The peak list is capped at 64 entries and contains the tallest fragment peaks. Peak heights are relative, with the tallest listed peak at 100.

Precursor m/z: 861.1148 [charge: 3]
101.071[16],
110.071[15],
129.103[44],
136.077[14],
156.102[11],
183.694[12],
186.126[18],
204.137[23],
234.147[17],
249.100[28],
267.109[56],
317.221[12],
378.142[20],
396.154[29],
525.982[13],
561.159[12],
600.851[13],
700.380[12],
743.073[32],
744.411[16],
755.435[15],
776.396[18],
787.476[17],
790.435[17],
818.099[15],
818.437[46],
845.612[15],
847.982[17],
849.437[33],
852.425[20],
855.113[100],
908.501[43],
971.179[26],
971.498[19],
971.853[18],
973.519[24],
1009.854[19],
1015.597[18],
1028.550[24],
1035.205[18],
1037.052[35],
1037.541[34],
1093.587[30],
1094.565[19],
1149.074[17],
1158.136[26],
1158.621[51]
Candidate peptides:
1) EHELQESIQGTEGKLDKAEAALGK, probability 0.90
Mass error: +7.5 ppm
Explained intensity: 52%
Bond coverage: 11 of 23
Protein match: Exonuclease SbcCD, C subunit (DEACI_0471, A0A8S0X548)
Observed mass: 2580.323 Da
Ion assignments:
101.071[16] imm Q,
110.071[15] imm H,
129.103[44] y1-H2O,
136.077[14] unassigned,
156.102[11] unassigned,
183.694[12] unassigned,
186.126[18] y2-H2O,
204.137[23] y2,
234.147[17] unassigned,
249.100[28] b2-H2O,
267.109[56] b2,
317.221[12] y3,
378.142[20] b3-H2O,
396.154[29] b3,
525.982[13] unassigned,
561.159[12] unassigned,
600.851[13] y12++,
700.380[12] unassigned,
743.073[32] unassigned,
744.411[16] y15++,
755.435[15] unassigned,
776.396[18] unassigned,
787.476[17] y8,
790.435[17] unassigned,
818.099[15] y23+++,
818.437[46] unassigned,
845.612[15] unassigned,
847.982[17] unassigned,
849.437[33] unassigned,
852.425[20] unassigned,
855.113[100] precursor-H2O+++,
908.501[43] y18++,
971.179[26] unassigned,
971.498[19] unassigned,
971.853[18] unassigned,
973.519[24] unassigned,
1009.854[19] unassigned,
1015.597[18] y10,
1028.550[24] y20-NH3++,
1035.205[18] unassigned,
1037.052[35] y20++,
1037.541[34] unassigned,
1093.587[30] y21++,
1094.565[19] unassigned,
1149.074[17] unassigned,
1158.136[26] y22++,
1158.621[51] unassigned

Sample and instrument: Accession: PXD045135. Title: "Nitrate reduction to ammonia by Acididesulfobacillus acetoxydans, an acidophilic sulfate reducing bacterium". The sample under study is from Acididesulfobacillus acetoxydans. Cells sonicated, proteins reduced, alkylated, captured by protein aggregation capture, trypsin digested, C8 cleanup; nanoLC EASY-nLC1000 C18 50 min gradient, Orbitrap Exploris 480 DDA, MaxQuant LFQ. Sample conditions: strain: DSM 29876; material: cells; medium: anoxic basal medium with glycerol and yeast extract; time: mid-exponential phase; treatment: sulfate as electron acceptor (20 mM sulfate). Digestion protease: trypsin. Instrument used: Orbitrap Exploris 480. Fragmentation used: HCD.